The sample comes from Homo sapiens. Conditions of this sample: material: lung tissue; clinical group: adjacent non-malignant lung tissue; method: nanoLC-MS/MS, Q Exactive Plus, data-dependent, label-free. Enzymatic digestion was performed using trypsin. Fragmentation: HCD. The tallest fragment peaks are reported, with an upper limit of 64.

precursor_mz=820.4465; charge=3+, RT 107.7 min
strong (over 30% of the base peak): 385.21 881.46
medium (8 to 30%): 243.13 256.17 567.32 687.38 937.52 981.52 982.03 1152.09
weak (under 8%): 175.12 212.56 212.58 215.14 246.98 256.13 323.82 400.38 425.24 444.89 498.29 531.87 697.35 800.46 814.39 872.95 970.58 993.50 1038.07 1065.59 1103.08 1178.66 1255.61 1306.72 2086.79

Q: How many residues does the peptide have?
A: Residues: 23.

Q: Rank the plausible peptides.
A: (carb)-VLELSIPASAEQIQHLAGAIAER - confident

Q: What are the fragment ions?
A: y1 (175.12), internal-LE-CO (215.14), internal-LE (243.13), internal-PAS (256.13), b2 (256.17), b3 (385.21), b4 (498.29), b5-H2O (567.32), y7 (687.38), y8 (800.46), y17-NH3^2+ (872.95), y17^2+ (881.46), y9 (937.52), y19^2+ (981.52), y19^2+ isotope (982.03), y20^2+ (1038.07), y10 (1065.59), y11 (1178.66), y12 (1306.72)